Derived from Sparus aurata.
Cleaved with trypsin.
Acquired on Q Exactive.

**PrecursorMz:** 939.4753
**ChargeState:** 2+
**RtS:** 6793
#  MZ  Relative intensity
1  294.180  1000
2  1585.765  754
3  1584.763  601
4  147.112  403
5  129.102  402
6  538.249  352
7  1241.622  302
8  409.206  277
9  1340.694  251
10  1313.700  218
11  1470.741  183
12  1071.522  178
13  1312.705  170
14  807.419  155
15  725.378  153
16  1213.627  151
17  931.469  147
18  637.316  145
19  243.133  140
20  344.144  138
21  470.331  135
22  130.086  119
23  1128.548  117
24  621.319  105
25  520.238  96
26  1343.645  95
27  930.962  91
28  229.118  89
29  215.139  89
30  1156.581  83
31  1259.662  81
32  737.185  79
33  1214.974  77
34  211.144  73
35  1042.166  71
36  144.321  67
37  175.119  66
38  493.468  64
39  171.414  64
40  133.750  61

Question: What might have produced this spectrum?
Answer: LEGELRNMQGLVEDFK (prob. 99%)

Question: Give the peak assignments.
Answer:
- 129.102: y1-H2O
- 130.086: y1-NH3
- 147.112: y1
- 215.139: a2
- 229.118: int VE
- 243.133: b2
- 294.180: y2
- 344.144: int VED
- 409.206: y3
- 520.238: y4-H2O
- 538.249: y4
- 621.319: b11^2
- 637.316: y5
- 725.378: y12^2
- 807.419: y7
- 930.962: prec-NH3^2
- 931.469: prec-NH3^2 iso1
- 1071.522: b9
- 1128.548: b10
- 1213.627: a11
- 1241.622: b11
- 1312.705: a12
- 1313.700: a12 iso1
- 1340.694: b12
- 1584.763: b14
- 1585.765: b14 iso1

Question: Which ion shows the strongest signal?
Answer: m/z 294.180: y2, the last 2 residues (FK), charge 1+.

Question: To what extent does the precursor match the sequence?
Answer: Calculated m/z 939.4749 implies an error of +0.4 ppm.

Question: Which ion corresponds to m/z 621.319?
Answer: The ion b11^2 gives the peak at m/z 621.319; it corresponds to the first 11 residues (LEGELRNMQGL), charge 2+.